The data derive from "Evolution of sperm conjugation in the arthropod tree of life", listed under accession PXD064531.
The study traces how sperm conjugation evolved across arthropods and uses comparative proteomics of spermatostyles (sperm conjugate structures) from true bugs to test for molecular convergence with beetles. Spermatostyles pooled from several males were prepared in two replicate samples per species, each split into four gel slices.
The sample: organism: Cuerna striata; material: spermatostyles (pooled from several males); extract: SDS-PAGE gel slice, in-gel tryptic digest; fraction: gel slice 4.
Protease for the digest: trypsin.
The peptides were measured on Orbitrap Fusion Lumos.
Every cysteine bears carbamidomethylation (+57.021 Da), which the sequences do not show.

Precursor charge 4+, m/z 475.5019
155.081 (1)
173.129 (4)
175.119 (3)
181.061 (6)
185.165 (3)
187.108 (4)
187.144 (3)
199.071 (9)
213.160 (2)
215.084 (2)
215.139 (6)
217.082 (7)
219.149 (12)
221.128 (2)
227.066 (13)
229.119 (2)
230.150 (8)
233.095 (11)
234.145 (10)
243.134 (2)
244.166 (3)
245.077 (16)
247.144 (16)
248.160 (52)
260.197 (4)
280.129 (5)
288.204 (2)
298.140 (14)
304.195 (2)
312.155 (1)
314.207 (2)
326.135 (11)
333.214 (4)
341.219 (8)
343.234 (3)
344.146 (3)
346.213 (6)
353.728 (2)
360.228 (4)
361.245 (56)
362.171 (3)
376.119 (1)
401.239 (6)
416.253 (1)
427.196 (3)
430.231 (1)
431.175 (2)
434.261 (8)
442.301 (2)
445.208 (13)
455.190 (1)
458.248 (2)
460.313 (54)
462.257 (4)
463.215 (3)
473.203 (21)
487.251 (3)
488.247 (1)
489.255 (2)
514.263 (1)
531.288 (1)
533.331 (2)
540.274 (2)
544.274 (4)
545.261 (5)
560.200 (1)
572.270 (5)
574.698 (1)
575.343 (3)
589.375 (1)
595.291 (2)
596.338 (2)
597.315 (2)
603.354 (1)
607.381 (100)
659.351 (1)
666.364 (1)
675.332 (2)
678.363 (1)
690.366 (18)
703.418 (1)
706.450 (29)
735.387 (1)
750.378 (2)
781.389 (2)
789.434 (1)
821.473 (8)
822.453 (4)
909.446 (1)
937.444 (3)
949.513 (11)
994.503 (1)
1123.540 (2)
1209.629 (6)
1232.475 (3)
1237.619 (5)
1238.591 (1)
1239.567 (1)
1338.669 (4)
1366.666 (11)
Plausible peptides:
#1 KDSVDYLRPYEVTVSK | fairly high, 90%
Modifications: none
Precursor error: -0.0 ppm
Matched intensity: 9%
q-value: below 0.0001
From protein: Proteasome subunit beta (g.23114, A0A1B6H327)
Order taken from the database: K1-V4, L7-R8, P9-Y10, S15-K16
Fragment matches:
1366.666 b11
234.145 y2
434.261 y4
1209.629 a10
545.261 b5
1237.619 b10
1338.669 a11
333.214 y3
533.331 y5
489.255 b8(2+)
596.338 y10(2+)
430.231 b4
735.387 y12(2+)
531.288 y9-NH3(2+)
416.253 y4-H2O
Likely also present: EDVFVITK (2+, m/z 475.76): b2 245.077, y2 248.160, b3 344.146, y3 361.245, y4 460.313, y5 607.381, y6 706.450, y7 821.473